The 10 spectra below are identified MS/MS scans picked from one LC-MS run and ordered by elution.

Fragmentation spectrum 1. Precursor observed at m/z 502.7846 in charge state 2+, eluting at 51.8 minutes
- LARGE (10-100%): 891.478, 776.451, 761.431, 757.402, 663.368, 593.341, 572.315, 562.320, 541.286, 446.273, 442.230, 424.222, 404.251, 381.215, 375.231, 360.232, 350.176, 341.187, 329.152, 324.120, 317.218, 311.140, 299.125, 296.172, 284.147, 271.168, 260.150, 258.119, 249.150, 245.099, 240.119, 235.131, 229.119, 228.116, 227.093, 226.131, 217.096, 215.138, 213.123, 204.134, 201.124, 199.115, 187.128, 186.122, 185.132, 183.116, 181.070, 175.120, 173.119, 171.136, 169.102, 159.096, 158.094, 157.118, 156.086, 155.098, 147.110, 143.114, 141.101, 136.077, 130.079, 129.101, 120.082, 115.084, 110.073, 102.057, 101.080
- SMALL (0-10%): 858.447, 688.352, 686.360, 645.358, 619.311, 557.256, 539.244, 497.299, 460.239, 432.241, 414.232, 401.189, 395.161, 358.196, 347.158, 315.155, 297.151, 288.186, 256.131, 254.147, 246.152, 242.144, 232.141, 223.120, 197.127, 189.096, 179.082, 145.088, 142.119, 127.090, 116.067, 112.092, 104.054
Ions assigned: [(147.11, "y1 +K"), (204.13, "y2 +G"), (317.22, "y3 +I"), (404.25, "y4 +S"), (562.32, "y6 +GT"), (663.37, "y7 +T"), (776.45, "y8 +I"), (891.48, "y9 +D"), (229.12, "b2 +ID"), (688.35, "b7"), (129.10, "y1-H2O"), (186.12, "y2-H2O"), (645.36, "y7-H2O"), (201.12, "a2"), (347.16, "TGTS internal")]
Candidates:
* IDITGTSIGK: 0.99
Intensity explained: 31%

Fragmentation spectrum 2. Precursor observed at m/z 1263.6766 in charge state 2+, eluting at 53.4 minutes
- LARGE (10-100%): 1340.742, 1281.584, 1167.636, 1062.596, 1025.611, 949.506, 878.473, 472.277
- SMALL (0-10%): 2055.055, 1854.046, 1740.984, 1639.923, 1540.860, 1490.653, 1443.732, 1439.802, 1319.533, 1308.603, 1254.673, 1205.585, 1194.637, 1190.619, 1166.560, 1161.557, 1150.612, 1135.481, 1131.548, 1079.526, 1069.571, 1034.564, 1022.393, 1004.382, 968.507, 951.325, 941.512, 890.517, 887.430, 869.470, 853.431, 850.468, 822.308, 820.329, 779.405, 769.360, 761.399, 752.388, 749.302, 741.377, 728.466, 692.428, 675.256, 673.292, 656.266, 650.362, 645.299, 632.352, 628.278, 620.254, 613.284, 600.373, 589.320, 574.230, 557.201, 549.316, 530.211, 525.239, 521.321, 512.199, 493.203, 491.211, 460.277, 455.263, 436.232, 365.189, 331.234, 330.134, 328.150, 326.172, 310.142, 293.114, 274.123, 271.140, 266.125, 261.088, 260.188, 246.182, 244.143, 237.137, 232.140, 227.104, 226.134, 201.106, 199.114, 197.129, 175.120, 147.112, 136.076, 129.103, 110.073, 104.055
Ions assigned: [(147.11, "y1 +K"), (246.18, "y2 +V"), (472.28, "y4 +PE"), (600.37, "y5 +K"), (728.47, "y6 +K"), (1340.74, "y11"), (1439.80, "y12 +V"), (1540.86, "y13 +T"), (1639.92, "y14 +V"), (1740.98, "y15 +T"), (1854.05, "y16 +L"), (1062.60, "y19 2+ +NGV"), (274.12, "b3 +AAM"), (574.23, "b6 +ENG"), (673.29, "b7 +V"), (887.43, "b9 +LT"), (2055.06, "b19"), (1190.62, "b22 2+ +PEV"), (129.10, "y1-H2O"), (557.20, "b6-NH3"), (656.27, "b7-NH3"), (769.36, "b8-NH3"), (645.30, "a7"), (1254.67, "precursor-H2O 2+"), (104.06, "imm. M")]
Candidates:
* AAMENGVLTVTVPKEEEKKPEVK: 0.99
Intensity explained: 22%

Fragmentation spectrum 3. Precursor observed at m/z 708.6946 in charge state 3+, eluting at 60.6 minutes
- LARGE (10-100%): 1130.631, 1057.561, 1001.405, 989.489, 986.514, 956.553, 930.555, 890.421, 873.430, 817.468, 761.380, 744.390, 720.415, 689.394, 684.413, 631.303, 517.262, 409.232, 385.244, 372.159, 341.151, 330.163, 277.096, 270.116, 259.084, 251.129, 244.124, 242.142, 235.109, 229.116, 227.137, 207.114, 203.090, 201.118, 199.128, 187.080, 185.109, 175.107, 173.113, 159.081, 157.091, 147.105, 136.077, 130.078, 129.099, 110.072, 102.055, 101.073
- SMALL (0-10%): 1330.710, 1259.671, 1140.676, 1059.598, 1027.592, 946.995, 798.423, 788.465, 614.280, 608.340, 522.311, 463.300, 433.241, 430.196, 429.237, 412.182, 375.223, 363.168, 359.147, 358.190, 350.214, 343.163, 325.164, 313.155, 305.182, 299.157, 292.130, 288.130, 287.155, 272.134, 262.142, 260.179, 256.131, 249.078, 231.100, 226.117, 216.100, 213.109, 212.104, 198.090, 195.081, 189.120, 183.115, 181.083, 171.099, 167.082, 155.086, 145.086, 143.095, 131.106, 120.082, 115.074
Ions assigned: [(522.31, "y4"), (720.42, "y6 +PT"), (817.47, "y7 +P"), (409.23, "y7 2+"), (930.56, "y8 +L"), (1059.60, "y9 +E"), (1130.63, "y10 +A"), (1259.67, "y11 +E"), (1330.71, "y12 +A"), (235.11, "b2 +AY"), (363.17, "b3 +Q"), (207.11, "a2"), (343.16, "AAEA internal"), (102.06, "imm. E"), (110.07, "imm. H"), (136.08, "imm. Y")]
Candidates:
* AYQSATTAAEAELPPTHPIR: 0.99
Intensity explained: 27%
Likely also present: DATAALEINPDSAK, 2+, precursor 708.35. Ions: y3 305.18, b5 430.20, y5 517.26, y6 631.30, y7 744.39, y8 873.43, y9 986.51

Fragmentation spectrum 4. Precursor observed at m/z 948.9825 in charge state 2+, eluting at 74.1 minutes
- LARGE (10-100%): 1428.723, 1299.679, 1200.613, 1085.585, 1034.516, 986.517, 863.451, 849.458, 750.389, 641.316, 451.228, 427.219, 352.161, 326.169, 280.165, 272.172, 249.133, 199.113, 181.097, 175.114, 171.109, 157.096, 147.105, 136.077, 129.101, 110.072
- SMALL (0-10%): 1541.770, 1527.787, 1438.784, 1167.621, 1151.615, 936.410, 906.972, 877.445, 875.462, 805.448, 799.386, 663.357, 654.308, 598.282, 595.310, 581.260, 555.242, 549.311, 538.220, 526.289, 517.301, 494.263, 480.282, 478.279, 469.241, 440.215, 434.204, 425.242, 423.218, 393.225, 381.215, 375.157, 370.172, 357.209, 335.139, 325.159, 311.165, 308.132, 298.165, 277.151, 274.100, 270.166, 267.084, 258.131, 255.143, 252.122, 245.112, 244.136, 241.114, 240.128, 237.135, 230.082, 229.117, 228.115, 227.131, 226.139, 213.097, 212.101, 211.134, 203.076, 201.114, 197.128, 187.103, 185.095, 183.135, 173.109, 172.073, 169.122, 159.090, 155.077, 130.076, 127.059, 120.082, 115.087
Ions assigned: [(393.23, "y3 +FAR"), (549.31, "y5 +GV"), (663.36, "y6 +N"), (750.39, "y7 +S"), (849.46, "y8 +V"), (986.52, "y9 +H"), (1085.59, "y10 +V"), (1200.61, "y11 +D"), (1299.68, "y12 +V"), (1428.72, "y13 +E"), (1527.79, "y14 +V"), (863.45, "y16 2+ +PT"), (172.07, "b2 +GN"), (370.17, "b4 +PT"), (469.24, "b5 +V"), (598.28, "b6 +E"), (352.16, "b4-H2O"), (451.23, "b5-H2O"), (581.26, "b6-NH3"), (427.22, "PTVE internal"), (526.29, "PTVEV internal"), (641.32, "PTVEVD internal"), (110.07, "imm. H"), (120.08, "imm. F")]
Candidates:
* GNPTVEVDVHVSNGVFAR: 0.99
Intensity explained: 30%

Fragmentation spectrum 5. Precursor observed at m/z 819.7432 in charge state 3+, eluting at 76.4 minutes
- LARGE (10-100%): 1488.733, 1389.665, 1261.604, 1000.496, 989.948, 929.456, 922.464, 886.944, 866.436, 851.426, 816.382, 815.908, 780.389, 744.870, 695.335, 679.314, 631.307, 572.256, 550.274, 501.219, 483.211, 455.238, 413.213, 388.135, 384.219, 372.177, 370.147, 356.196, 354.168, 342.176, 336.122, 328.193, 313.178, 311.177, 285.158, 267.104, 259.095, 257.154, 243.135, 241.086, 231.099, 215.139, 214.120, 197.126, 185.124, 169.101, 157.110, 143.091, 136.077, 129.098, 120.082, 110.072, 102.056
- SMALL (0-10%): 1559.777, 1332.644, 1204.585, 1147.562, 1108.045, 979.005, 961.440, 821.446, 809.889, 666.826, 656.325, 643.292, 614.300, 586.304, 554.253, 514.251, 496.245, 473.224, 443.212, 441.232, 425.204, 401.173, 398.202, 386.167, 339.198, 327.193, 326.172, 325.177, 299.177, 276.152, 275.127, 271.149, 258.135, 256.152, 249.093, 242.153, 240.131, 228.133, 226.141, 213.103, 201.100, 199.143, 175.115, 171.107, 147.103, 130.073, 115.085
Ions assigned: [(276.15, "y2 +EK"), (413.21, "y3 +H"), (550.27, "y4 +H"), (679.31, "y5 +E"), (929.46, "y7 +LH"), (1000.50, "y8 +A"), (1147.56, "y9 +F"), (1204.59, "y10 +G"), (1261.60, "y11 +G"), (631.31, "y11 2+"), (1332.64, "y12 +A"), (666.83, "y12 2+"), (1389.67, "y13 +G"), (695.34, "y13 2+"), (1488.73, "y14 +V"), (744.87, "y14 2+"), (1559.78, "y15 +A"), (780.39, "y15 2+"), (815.91, "y16 2+ +A"), (851.43, "y17 2+ +A"), (886.94, "y18 2+ +A"), (922.46, "y19 2+ +A"), (979.01, "y20 2+ +I"), (1108.05, "y22 2+ +EE"), (243.14, "b2 +IE"), (372.18, "b3 +E"), (501.22, "b4 +E"), (614.30, "b5 +I"), (354.17, "b3-H2O"), (483.21, "b4-H2O"), (215.14, "a2"), (473.22, "a4"), (586.30, "a5"), (214.12, "AAA internal"), (228.13, "AVG internal"), (231.10, "EE-CO internal"), (259.10, "EE internal"), (275.13, "HH internal"), (388.14, "EEE internal"), (443.21, "EEIA internal"), (102.06, "imm. E"), (110.07, "imm. H"), (120.08, "imm. F")]
Candidates:
* IEEEIAAAAAVGAGGFALHEHHEK: 0.99
Intensity explained: 57%

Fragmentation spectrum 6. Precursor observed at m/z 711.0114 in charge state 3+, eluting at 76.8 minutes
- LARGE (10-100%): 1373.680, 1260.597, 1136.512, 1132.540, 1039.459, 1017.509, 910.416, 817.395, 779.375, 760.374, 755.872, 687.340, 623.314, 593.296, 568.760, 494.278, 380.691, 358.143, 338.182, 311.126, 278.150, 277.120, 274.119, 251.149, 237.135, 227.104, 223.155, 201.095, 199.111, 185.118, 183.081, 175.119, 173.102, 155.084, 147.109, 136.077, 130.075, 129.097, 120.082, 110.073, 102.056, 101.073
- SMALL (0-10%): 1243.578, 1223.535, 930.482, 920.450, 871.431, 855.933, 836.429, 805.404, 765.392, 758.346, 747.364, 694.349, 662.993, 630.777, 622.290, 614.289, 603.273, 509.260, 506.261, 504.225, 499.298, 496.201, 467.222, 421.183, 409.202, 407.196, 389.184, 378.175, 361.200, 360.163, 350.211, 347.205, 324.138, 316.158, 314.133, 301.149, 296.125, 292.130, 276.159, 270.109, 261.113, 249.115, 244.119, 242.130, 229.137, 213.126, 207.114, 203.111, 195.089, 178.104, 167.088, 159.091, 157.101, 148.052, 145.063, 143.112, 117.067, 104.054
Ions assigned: [(175.12, "y1 +R"), (347.21, "y3 +AT"), (494.28, "y4 +F"), (623.31, "y5 +E"), (760.37, "y6 +H"), (380.69, "y6 2+"), (817.40, "y7 +G"), (409.20, "y7 2+"), (930.48, "y8 +L"), (1017.51, "y9 +S"), (509.26, "y9 2+"), (1132.54, "y10 +D"), (1260.60, "y11 +Q"), (1373.68, "y12 +I"), (687.34, "y12 2+"), (755.87, "y13 2+ +H"), (805.40, "y14 2+ +V"), (855.93, "y15 2+ +T"), (920.45, "y16 2+ +E"), (662.99, "y17 3+ +F"), (145.06, "b2 +GS"), (292.13, "b3 +F"), (758.35, "b7"), (871.43, "b8 +I"), (130.08, "y2-NH3 2+"), (1243.58, "y11-NH3"), (622.29, "y11-NH3 2+"), (747.36, "y13-NH3 2+"), (274.12, "b3-H2O"), (603.27, "b6-H2O"), (117.07, "a2"), (195.09, "GH internal"), (223.16, "HI-CO internal"), (237.14, "VH internal"), (251.15, "HI internal"), (277.12, "FE internal"), (338.18, "TVH internal"), (467.22, "ETVH internal"), (102.06, "imm. E"), (110.07, "imm. H"), (120.08, "imm. F")]
Candidates:
* GSFETVHIQDSLGHEFATR: 0.99
Intensity explained: 50%

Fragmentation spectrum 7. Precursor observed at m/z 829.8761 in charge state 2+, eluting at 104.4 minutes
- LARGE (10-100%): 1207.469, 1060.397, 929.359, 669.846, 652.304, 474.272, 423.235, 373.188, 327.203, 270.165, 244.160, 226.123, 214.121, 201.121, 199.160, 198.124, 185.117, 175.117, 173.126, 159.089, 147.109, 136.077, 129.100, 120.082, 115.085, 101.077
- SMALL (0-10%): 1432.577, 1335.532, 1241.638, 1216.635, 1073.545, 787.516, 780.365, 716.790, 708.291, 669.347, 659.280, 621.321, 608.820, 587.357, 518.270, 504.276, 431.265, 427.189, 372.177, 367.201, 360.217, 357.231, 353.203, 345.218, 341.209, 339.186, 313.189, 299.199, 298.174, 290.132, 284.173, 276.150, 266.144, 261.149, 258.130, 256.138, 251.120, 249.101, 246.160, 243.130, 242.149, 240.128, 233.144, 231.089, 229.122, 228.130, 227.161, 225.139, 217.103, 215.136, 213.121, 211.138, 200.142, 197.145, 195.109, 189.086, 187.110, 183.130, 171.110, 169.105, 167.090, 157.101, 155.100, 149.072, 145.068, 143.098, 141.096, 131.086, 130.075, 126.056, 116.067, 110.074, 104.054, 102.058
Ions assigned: [(175.12, "y1 +R"), (423.24, "y3 +FT"), (652.30, "y6 +GGD"), (780.37, "y7 +Q"), (929.36, "y8 +C(mmts)"), (1060.40, "y9 +M"), (1207.47, "y10 +F"), (1335.53, "y11 +Q"), (1432.58, "y12 +P"), (716.79, "y12 2+"), (104.05, "imm. M"), (120.08, "imm. F")]
Candidates:
* IIPQFMC(mmts)QGGDFTR: 0.90
Intensity explained: 13%; From protein: Peptidyl-prolyl cis-trans isomerase (KY290_007318, A0ABQ7W7V7); Residues: 64-77

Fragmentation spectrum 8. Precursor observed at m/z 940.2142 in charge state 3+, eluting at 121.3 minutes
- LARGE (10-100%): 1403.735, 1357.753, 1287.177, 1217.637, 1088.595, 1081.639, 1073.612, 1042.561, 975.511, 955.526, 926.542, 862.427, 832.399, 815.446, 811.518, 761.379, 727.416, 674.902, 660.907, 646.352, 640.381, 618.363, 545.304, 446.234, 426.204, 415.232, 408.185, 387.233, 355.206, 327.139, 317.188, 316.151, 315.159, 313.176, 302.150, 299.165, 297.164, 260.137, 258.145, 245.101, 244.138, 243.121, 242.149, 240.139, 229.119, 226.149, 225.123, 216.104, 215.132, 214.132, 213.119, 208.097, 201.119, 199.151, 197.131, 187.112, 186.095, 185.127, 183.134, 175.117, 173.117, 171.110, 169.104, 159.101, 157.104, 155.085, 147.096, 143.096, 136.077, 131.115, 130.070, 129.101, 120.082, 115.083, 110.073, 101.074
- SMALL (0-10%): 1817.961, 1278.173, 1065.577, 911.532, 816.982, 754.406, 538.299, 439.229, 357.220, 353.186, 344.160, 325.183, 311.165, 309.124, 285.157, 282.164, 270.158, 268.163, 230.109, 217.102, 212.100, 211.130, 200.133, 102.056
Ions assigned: [(811.52, "y7"), (926.54, "y8 +D"), (1073.61, "y9 +F"), (1357.75, "y12 +GNI"), (911.53, "b8"), (1081.64, "b10 +LG"), (618.36, "b12 2+ +PG"), (674.90, "b13 2+ +I"), (816.98, "b16 2+ +LGN"), (129.10, "y1-H2O"), (727.42, "y13-NH3 2+"), (102.06, "imm. E"), (120.08, "imm. F")]
Candidates:
* TRKPLSVELGPGILGNIFDGIQRPLK: 0.90
Intensity explained: 13%

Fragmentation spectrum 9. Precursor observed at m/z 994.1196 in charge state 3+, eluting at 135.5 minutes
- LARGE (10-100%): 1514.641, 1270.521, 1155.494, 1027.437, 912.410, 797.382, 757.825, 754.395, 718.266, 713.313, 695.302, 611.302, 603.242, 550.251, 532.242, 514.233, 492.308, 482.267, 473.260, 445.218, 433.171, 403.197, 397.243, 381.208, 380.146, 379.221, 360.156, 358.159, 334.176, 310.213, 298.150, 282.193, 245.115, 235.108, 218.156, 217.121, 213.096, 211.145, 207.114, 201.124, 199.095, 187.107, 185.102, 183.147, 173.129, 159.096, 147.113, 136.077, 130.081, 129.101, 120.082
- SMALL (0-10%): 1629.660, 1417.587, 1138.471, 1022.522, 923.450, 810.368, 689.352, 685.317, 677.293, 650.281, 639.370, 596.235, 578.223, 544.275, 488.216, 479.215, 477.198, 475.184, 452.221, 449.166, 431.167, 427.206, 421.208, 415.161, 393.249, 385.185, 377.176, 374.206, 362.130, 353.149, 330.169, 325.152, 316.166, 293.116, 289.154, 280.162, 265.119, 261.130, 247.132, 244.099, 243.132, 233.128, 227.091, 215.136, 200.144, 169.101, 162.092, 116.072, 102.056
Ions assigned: [(147.11, "y1 +K"), (611.30, "y5"), (797.38, "y6 +W"), (912.41, "y7 +D"), (1027.44, "y8 +D"), (1155.49, "y9 +Q"), (1270.52, "y10 +D"), (1417.59, "y11 +F"), (1514.64, "y12 +P"), (757.83, "y12 2+"), (1629.66, "y13 +D"), (235.11, "b2 +SF"), (334.18, "b3 +V"), (421.21, "b4 +S"), (550.25, "b5 +E"), (713.31, "b6 +Y"), (810.37, "b7 +P"), (923.45, "b8 +I"), (1022.52, "b9 +V"), (129.10, "y1-H2O"), (201.12, "y2-NH3"), (1138.47, "y9-NH3"), (316.17, "b3-H2O"), (403.20, "b4-H2O"), (532.24, "b5-H2O"), (695.30, "b6-H2O"), (207.11, "a2"), (685.32, "a6"), (183.15, "PI-CO internal"), (187.11, "VS internal"), (211.15, "PI internal"), (243.13, "IE internal"), (265.12, "TY internal"), (310.21, "PIV internal"), (358.16, "IED internal"), (360.16, "DPF internal"), (374.21, "YPI internal"), (380.15, "SEY internal"), (397.24, "PIVS internal"), (475.18, "DPFD internal"), (477.20, "SEYP internal"), (479.22, "VSEY internal"), (488.22, "PFDQ internal"), (603.24, "PFDQD internal"), (639.37, "PIVSIE internal"), (718.27, "PFDQDD internal"), (102.06, "imm. E"), (120.08, "imm. F"), (136.08, "imm. Y")]
Candidates:
* SFVSEYPIVSIEDPFDQDDWETYAK: 0.99
Intensity explained: 61%

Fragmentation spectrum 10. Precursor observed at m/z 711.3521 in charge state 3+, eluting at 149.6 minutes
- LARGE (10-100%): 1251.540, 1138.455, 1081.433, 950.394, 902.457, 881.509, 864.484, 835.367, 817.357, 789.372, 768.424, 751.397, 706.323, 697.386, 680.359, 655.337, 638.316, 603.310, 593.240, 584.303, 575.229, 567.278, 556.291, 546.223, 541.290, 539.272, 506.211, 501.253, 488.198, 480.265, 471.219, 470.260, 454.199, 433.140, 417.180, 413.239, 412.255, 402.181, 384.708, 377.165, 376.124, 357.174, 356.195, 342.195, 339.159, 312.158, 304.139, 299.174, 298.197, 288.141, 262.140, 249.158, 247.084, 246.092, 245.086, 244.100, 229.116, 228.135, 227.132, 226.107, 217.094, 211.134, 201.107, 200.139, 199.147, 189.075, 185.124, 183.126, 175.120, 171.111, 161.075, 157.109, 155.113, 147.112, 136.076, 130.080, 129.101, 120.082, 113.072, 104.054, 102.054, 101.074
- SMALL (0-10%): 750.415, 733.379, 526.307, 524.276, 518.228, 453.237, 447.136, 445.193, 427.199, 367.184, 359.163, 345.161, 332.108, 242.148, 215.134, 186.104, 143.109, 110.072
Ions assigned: [(147.11, "y1 +K"), (262.14, "y2 +D"), (377.17, "y3 +D"), (506.21, "y4 +E"), (593.24, "y5 +S"), (706.32, "y6 +L"), (835.37, "y7 +E"), (950.39, "y8 +D"), (1081.43, "y9 +M"), (1138.46, "y10 +G"), (1251.54, "y11 +L"), (228.14, "b2 +NL"), (356.20, "b3 +Q"), (471.22, "b4 +D"), (584.30, "b5 +I"), (697.39, "b6 +I"), (768.42, "b7 +A"), (881.51, "b8 +I"), (129.10, "y1-H2O"), (488.20, "y4-H2O"), (575.23, "y5-H2O"), (817.36, "y7-H2O"), (567.28, "b5-NH3"), (680.36, "b6-NH3"), (750.42, "b7-H2O"), (751.40, "b7-NH3"), (864.48, "b8-NH3"), (200.14, "a2"), (171.11, "LG internal"), (229.12, "DI internal"), (242.15, "LQ internal"), (332.11, "SED internal"), (357.17, "LQD internal"), (413.24, "DIIA internal"), (417.18, "LGMD internal"), (433.14, "GMDE internal"), (445.19, "DELS internal"), (447.14, "SEDD internal"), (470.26, "LQDI internal"), (102.05, "imm. E"), (104.05, "imm. M")]
Candidates:
* NLQDIIAILGMDELSEDDK: 0.99
Intensity explained: 56%

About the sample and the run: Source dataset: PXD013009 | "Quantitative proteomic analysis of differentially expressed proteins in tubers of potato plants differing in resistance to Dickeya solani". Sample: Solanum tuberosum. Experimental condition: material: tuber tissue. The proteins underwent trypsin digestion. Instrument used: Q Exactive.